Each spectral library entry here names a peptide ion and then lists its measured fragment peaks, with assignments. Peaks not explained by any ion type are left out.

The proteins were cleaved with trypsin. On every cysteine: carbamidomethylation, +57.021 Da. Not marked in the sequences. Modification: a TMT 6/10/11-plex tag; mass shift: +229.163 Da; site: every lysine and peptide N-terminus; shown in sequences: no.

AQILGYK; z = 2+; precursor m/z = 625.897
136.078[3] Imm-Y
230.169[100] tag ion
273.210[7] a1
301.207[9] b1
376.276[9] y1
429.261[16] b2
514.347[3] a3
539.337[4] y2
542.350[19] b3
596.358[19] y3
617.382[5] precursor-NH3++
655.428[14] b4
709.441[21] y4
712.457[7] b5
822.524[5] y5
933.554[3] y6-NH3
950.586[12] y6
Confidence: almost certain